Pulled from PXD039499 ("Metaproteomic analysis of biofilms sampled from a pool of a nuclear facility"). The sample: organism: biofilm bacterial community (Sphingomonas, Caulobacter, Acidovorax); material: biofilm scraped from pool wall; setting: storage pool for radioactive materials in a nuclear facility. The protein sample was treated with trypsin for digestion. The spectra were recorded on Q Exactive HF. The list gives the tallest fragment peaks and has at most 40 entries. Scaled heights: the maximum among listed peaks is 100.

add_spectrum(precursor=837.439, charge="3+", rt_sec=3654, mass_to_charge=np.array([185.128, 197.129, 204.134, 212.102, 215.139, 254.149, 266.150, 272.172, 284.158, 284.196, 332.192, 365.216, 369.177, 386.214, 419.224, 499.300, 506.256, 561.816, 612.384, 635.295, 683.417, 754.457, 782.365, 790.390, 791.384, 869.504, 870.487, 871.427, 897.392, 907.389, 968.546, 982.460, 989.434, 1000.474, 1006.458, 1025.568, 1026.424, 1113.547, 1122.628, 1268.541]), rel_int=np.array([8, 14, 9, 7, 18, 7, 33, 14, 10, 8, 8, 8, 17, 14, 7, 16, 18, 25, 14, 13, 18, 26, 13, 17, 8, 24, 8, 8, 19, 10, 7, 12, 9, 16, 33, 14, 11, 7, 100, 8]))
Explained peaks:
m/z 272.172: y2 +PR
m/z 386.214: y3 +N
m/z 499.300: y4 +L
m/z 612.384: y5 +I
m/z 683.417: y6 +A
m/z 754.457: y7 +A
m/z 968.546: y9 +VD
m/z 1025.568: y10 +G
m/z 1122.628: y11 +P
m/z 561.816: y11++
m/z 907.389: b8
m/z 1006.458: b9 +V
m/z 989.434: b9-NH3
m/z 185.128: internal AI
m/z 197.129: internal VP
m/z 212.102: internal PN
m/z 254.149: internal VPG
m/z 266.150: internal PVS-H2O
m/z 284.158: internal PVS
m/z 369.177: internal PGVD
Best match: TDPNFGFQVPVSVPGVDAAILNPR - 0.90
Formula: C114H176N30O34 | Calculated monoisotopic mass: 2509.2965 Da | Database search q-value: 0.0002
Likely co-fragmented peptide: EIETYHNLLEGGQEDFESSGAGK [z=3] - y2 204.134, y4 332.192, y5 419.224, y6 506.256, y7 635.295, y8 782.365, y9 897.392, b8 1000.474, b9 1113.547, y13 1268.541